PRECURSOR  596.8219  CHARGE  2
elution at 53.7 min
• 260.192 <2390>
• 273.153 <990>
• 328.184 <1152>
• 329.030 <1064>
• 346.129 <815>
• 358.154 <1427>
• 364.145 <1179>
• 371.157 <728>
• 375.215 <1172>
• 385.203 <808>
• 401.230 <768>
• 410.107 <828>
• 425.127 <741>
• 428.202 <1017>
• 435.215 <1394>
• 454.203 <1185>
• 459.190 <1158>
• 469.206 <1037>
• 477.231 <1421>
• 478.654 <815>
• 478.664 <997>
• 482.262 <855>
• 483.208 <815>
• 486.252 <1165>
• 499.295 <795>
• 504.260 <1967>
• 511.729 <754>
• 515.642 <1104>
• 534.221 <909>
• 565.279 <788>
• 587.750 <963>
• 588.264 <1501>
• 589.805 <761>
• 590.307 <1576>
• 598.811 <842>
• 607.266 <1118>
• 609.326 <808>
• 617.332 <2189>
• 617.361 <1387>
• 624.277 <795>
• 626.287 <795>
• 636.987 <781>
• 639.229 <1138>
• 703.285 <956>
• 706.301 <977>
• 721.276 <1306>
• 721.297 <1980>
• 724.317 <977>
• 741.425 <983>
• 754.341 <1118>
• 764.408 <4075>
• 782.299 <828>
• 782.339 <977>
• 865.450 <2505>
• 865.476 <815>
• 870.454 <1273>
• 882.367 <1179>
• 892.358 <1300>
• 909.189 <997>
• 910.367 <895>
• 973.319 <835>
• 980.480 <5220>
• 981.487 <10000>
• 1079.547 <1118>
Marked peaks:
  260.19 y2
  328.18 b3
  358.15 internal LED
  364.15 internal DTF
  375.22 y3
  477.23 internal DTFL
  486.25 y4-18
  504.26 y4
  617.33 y5
  764.41 y6
  865.45 y7
  980.48 y8
  1079.55 y9
Putative peptide: LVDTFLEDIK - 99%
Chemical formula: C55H89N11O18
Calculated mass: 1191.6387 Da
Mass error: -7.9 ppm
Matched intensity: 31%
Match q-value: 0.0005

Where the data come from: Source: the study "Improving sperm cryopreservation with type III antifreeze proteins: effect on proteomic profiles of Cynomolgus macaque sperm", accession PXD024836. The study asks how antifreeze protein III (AFP III) protects cynomolgus macaque sperm during cryopreservation. Sperm proteomes of three groups were compared: fresh sperm, sperm frozen-thawed without AFP III, and sperm frozen-thawed with 0.1 µg/ml AFP III. Conditions of this sample: organism: Macaca fascicularis; material: sperm. Proteolysis was carried out with trypsin. Instrument: timsTOF Pro.